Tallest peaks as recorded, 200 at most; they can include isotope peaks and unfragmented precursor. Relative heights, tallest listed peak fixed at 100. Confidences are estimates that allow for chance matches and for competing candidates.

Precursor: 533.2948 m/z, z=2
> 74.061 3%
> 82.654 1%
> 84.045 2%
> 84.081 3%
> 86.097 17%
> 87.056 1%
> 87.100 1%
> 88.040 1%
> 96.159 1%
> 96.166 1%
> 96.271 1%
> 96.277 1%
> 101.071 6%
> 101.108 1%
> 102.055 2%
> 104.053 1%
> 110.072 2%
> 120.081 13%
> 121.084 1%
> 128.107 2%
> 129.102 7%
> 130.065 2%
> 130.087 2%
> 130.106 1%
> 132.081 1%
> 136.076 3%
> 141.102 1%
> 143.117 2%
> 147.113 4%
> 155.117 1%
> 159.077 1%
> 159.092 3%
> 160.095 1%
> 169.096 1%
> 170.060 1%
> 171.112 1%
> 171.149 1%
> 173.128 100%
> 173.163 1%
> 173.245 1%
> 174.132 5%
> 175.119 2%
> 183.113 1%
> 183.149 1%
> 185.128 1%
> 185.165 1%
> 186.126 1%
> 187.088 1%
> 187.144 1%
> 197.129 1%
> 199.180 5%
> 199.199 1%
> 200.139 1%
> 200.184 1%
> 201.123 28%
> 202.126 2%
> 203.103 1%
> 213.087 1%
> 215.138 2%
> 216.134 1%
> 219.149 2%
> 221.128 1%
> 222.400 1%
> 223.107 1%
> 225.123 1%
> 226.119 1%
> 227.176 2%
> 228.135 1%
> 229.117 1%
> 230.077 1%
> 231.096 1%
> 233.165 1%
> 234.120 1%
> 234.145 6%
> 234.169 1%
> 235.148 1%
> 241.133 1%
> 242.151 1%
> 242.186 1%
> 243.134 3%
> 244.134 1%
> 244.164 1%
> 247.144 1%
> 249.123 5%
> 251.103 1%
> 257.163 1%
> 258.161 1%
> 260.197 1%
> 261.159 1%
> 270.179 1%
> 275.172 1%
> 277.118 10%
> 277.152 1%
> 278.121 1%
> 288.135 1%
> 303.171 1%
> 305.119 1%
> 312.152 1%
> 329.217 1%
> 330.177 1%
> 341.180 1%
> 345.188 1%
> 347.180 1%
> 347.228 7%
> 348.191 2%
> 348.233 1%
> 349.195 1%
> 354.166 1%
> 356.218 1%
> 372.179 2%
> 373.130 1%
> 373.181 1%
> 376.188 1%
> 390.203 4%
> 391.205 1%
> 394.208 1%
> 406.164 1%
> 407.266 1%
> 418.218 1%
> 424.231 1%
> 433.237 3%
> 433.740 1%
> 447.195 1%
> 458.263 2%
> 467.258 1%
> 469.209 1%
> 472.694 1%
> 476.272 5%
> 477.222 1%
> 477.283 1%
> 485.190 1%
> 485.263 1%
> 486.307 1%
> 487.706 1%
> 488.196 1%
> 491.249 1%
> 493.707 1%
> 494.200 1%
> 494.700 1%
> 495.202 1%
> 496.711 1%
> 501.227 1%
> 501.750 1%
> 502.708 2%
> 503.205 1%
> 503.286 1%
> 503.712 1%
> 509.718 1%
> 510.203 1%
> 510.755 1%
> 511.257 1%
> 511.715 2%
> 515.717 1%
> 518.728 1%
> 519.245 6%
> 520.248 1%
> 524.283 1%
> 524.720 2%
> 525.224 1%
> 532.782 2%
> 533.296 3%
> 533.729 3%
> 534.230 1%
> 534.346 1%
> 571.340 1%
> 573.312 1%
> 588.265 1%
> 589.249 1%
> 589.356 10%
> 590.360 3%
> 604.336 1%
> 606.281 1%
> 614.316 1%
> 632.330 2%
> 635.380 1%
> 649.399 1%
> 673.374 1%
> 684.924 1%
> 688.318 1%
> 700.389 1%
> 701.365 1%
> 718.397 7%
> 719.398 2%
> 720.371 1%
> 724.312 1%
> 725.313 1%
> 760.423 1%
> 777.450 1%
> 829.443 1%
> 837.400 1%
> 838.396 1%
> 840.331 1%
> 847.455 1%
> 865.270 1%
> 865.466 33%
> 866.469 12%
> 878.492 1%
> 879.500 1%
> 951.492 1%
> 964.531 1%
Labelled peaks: y1 +K (147.11), y2 +S (234.15), y3 +L (347.23), y4 +E (476.27), y5 +I (589.36), y6 +E (718.40), y7 +F (865.47), y7^2 (433.24), y8 +V (964.53), b2 +TV (201.12), b3 +F (348.19), y1-H2O (129.10), y1-NH3 (130.09), y2-H2O (216.13), y3-H2O (329.22), y4-H2O (458.26), y5-H2O (571.34), y6-H2O (700.39), y6-NH3 (701.37), y7-H2O (847.46), y7-H2O^2 (424.23), b2-H2O (183.11), a1 (74.06), a2 (173.13), parent^2 (533.30), int EI-CO (215.14), int VF-CO (219.15), int EI-H2O (225.12), int EI (243.13), int VF (247.14), int FE-CO (249.12), int FE (277.12), int EIE-H2O (354.17), int IEL (356.22), int EIE (372.18), int VFE (376.19), int FEI (390.20), int EIEL (485.26), int FEIE (519.25), imm. E-H2O (84.05), imm. K-NH3 (84.08), imm. L/I (86.10), imm. K (101.11), imm. E (102.06), imm. F (120.08), imm. L/I 13C (87.10), imm. F 13C (121.08), y1-H2O 13C (130.11), a2 13C (174.13), b2 13C (202.13), y2 13C (235.15), int FE 13C (278.12), y3 13C (348.23), b3 13C (349.20), int EIE 13C (373.18), int FEI 13C (391.21), y7^2 13C (433.74), int FEIE 13C (520.25), y5 13C (590.36), y6 13C (719.40), y7 13C (866.47)
Match: TVFEIELSK
Estimated confidence: 0.99
Modifications: none
Calculated monoisotopic mass: 1064.5754 Da
Error: -0.3 ppm
Cleavages seen: 8 of 8
Protein: Titin (PSYICH_LOCUS13790, A0A9P0D7V0)
Protein positions: 3421-3429
Measured neutral mass: 1064.575 Da

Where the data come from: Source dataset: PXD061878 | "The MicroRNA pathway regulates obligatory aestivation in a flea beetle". Organism of origin: Psylliodes chrysocephalus. The digesting enzyme was trypsin. The peptide ions were fragmented by HCD; the mass spectrometer was Q Exactive.